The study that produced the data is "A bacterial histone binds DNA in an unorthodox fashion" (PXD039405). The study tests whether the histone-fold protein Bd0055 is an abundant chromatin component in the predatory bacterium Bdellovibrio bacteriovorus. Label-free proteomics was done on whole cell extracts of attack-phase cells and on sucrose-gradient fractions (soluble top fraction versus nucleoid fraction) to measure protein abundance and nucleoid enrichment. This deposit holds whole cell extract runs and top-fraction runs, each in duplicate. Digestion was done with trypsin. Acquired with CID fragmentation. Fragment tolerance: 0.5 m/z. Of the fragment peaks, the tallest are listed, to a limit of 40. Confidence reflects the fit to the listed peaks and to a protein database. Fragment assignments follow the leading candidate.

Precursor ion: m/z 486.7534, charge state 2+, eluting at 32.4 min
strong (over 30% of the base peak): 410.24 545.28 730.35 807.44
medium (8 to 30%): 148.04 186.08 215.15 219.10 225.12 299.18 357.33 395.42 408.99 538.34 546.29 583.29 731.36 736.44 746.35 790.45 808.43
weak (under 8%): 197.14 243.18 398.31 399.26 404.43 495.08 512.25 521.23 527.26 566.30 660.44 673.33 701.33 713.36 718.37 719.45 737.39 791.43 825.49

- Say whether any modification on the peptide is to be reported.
  Modifications to report: none.

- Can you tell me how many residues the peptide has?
  Residue count: 9.

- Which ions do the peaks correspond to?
  m/z 148.04: y1 +E
m/z 219.10: y2 +A
m/z 545.28: y5 +KPT
m/z 673.33: y6 +Q
m/z 730.35: y7 +G
m/z 243.18: b2 +EI
m/z 527.26: y5-H2O
m/z 713.36: y7-NH3
m/z 225.12: b2-H2O
m/z 410.24: b4-H2O
m/z 538.34: b5-H2O
m/z 736.44: b7-H2O
m/z 807.44: b8-H2O
m/z 215.15: a2
m/z 546.29: y5 M+1
m/z 731.36: y7 M+1

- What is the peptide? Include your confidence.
  1) EIGQKPTAE | 0.99

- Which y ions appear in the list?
  y1, y2, y5, y6 and y7.

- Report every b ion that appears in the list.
  b2.